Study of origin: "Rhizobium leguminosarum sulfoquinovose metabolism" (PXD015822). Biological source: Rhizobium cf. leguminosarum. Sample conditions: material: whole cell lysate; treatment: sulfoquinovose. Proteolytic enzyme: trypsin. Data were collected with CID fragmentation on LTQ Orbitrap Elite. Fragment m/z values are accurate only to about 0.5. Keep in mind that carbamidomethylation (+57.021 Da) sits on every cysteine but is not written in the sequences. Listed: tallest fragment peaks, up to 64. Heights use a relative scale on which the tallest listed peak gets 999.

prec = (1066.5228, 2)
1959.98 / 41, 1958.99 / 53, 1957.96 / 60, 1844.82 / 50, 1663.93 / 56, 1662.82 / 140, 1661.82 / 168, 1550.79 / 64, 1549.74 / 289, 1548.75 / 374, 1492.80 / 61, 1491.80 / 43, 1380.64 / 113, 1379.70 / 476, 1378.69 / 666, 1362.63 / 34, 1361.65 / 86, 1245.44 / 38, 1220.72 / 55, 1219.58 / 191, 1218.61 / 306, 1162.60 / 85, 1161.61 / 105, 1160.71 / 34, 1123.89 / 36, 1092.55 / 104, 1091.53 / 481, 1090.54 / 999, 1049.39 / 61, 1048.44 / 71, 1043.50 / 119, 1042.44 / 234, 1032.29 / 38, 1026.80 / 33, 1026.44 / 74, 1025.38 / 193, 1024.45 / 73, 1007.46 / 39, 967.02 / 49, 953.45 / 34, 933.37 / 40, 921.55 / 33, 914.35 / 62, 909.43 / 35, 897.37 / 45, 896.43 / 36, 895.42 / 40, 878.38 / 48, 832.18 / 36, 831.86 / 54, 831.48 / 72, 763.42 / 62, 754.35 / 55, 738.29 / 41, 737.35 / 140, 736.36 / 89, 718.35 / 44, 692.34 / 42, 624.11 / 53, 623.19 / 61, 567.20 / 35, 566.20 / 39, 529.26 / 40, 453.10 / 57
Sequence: EANGVLGICGAPDDAYQILR [0.99]
Mods: only the fixed ones; Formula: C91H146N26O31S; Theoretical neutral mass: 2131.0368 Da; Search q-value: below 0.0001; Order taken from the database: E1-N3, G4-V5, P12-D13, Q17-I18
Fragment ions:
* 529.26 = y4+
* 692.34 = y5+ +Y
* 763.42 = y6+ +A
* 878.38 = y7+ +D
* 1090.54 = y9+ +PD
* 1161.61 = y10+ +A
* 1218.61 = y11+ +G
* 1378.69 = y12+ +C
* 1491.80 = y13+ +I
* 1548.75 = y14+ +G
* 1661.82 = y15+ +L
* 831.48 = y15++
* 909.43 = y17++ +GV
* 754.35 = b8+
* 914.35 = b9+ +C
* 1042.44 = b11+ +GA
* 1844.82 = b18+
* 1957.96 = b19+ +L
* 1361.65 = y12-NH3+
* 453.10 = b5-H2O+
* 566.20 = b6-H2O+
* 623.19 = b7-H2O+
* 736.36 = b8-H2O+
* 737.35 = b8-NH3+
* 897.37 = b9-NH3+
* 953.45 = b10-H2O+
* 1024.45 = b11-H2O+
* 1025.38 = b11-NH3+
* 738.29 = b8-NH3+ isotope
* 1026.44 = b11-NH3+ isotope
* 1043.50 = b11+ isotope
* 1091.53 = y9+ isotope
* 1162.60 = y10+ isotope
* 1219.58 = y11+ isotope
* 1362.63 = y12-NH3+ isotope
* 1379.70 = y12+ isotope
* 1549.74 = y14+ isotope
* 1662.82 = y15+ isotope
* 1958.99 = b19+ isotope